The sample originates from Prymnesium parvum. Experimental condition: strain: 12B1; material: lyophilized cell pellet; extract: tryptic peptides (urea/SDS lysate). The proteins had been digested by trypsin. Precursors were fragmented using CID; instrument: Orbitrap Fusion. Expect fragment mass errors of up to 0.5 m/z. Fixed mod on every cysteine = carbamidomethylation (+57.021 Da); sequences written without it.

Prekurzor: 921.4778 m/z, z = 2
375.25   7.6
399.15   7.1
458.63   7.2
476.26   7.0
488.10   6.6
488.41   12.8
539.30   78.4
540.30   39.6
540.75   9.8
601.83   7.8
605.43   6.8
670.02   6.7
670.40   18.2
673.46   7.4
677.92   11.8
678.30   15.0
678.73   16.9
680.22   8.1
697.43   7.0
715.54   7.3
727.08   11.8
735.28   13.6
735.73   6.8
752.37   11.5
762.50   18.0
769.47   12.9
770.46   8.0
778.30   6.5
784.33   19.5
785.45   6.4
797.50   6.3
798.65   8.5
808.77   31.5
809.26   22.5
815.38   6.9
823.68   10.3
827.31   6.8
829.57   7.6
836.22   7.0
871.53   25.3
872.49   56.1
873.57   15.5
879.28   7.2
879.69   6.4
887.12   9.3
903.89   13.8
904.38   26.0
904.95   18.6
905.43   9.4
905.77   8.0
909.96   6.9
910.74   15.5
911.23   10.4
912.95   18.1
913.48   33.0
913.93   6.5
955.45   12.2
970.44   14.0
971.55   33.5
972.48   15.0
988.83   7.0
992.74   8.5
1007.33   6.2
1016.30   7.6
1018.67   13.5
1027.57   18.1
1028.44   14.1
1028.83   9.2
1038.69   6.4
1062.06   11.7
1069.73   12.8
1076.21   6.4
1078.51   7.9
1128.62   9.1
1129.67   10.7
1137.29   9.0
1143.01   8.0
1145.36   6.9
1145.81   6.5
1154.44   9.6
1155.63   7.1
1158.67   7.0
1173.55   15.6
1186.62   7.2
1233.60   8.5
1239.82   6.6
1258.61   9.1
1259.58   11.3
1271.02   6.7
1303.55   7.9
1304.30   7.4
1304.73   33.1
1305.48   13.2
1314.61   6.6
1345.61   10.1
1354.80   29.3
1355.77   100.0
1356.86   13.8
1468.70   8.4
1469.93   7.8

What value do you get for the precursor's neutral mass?
By the relation M = (m/z − 1.00728) × 2, M is 1840.941 Da.

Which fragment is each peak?
y5 = 539.30, y6 +M = 670.40, y7 +N = 784.33, y8 +S = 871.53, y9 +V = 970.44, y10 +G = 1027.57, y11 +T = 1128.62, y13 +PE = 1354.80, y13++ = 677.92, y14 +N = 1468.70, y15++ +F = 808.77, b4 = 488.41, b7 +PET = 815.38, b8 +G = 872.49, b9 +V = 971.55, b12 +SNM = 1303.55, b6-NH3 = 697.43, b7-H2O = 797.50, y7 iso1 = 785.45, b8 iso1 = 873.57, b9 iso1 = 972.48, y10 iso1 = 1028.44

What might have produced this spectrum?
  IIFNPETGVSNMPGPLR (99%)

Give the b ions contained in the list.
b4, b7, b8, b9 and b12.

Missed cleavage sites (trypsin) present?
None were missed.

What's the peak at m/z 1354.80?
For m/z 1354.80, the assignment is y13: the last 13 residues (PETGVSNMPGPLR), charge 1+.